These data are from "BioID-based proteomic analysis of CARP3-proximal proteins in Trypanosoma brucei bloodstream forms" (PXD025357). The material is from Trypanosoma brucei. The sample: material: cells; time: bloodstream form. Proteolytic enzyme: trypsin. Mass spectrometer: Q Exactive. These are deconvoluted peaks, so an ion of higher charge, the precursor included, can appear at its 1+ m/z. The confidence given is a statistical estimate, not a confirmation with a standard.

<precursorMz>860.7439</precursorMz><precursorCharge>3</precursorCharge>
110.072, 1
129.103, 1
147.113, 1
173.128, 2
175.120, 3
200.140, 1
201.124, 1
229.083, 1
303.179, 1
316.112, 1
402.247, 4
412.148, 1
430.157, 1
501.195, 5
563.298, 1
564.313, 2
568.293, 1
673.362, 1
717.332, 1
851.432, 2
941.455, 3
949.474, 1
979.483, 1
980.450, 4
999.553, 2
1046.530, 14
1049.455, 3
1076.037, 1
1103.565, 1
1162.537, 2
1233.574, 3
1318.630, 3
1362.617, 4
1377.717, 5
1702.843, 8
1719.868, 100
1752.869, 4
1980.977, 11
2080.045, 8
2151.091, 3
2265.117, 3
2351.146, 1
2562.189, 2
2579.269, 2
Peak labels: 175.120 -> y1 | 303.179 -> y2 | 673.362 -> y5 | 999.553 -> y8 | 1752.869 -> y14 | 941.455 -> y15 2+ | 1980.977 -> y16 | 2080.045 -> y17 | 2151.091 -> y18 | 1076.037 -> y18 2+ | 2265.117 -> y19 | 229.083 -> b2 | 316.112 -> b3 | 430.157 -> b4 | 501.195 -> b5 | 412.148 -> b4-H2O | 110.072 -> H immonium
What it could be:
* [+42.0106]-ADSNAVVEHREESDVNIQLEQR [99%]
PTMs: acetylation on the N-terminus
Formula: C105H170N34O42
Calculated mass: 2579.2212 Da
Precursor mass error: -4.4 ppm
Share of listed intensity explained: 23%
Backbone bonds with an ion: 11 of 21
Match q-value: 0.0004
Neutral mass: 2579.210 Da
Residues whose order the peaks leave open: A1-D2, H9-D14, V15-I17, Q18-E20